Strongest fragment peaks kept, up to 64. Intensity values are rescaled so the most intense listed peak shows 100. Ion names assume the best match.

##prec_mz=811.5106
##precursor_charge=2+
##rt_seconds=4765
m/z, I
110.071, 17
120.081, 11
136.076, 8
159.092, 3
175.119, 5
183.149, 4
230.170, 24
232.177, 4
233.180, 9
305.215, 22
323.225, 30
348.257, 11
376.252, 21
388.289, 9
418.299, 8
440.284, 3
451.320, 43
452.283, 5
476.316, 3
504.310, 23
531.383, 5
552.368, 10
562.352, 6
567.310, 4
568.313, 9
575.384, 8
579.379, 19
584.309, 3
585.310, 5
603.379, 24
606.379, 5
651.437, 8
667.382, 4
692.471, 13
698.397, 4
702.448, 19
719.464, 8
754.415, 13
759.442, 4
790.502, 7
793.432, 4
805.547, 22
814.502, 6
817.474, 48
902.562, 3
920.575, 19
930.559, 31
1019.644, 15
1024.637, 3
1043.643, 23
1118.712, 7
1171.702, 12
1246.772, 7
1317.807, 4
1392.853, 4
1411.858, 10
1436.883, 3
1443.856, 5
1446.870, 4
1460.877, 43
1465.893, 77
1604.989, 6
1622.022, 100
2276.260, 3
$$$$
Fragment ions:
y1 +K(tmtpro)	451.320
y2 +Q	579.379
y4 +LL	805.547
y5 +D	920.575
y6 +V	1019.644
y7 +V	1118.712
y8 +Q	1246.772
b1 +(tmtpro)-A	376.252
b2 +Q	504.310
b3 +V	603.379
b4 +V	702.448
b5 +D	817.474
b6 +L	930.559
b7 +L	1043.643
b8 +Q	1171.702
y2-NH3	562.352
y5-H2O	902.562
a1	348.257
a2	476.316
a3	575.384
p	1622.022
cleaved tag	305.215
Best hit: (tmtpro)-AQVVDLLQK(tmtpro)
Assignment confidence: 99%
Other candidates: none
Mods: a TMTpro tag on the N-terminus and a TMTpro tag on K9 | Molecular formula: C61[13C]14H130N14[15N]4O20 | Bond coverage: 8 of 8 | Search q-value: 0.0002 | Protein: Golgin B1 (Golgb1, G3V6A8) | Species: Rattus norvegicus | Neutral mass: 1621.007 Da

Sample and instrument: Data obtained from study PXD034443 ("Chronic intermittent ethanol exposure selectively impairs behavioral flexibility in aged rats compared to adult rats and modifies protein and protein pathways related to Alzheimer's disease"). Species of origin: Rattus norvegicus. Sample conditions: material: hippocampus; time: young adult (8 weeks old at start); tmt mix: ethanol gavage and water gavage rats; fraction: 12. Digestion of the proteins employed trypsin. For these measurements the instrument was Q Exactive HF.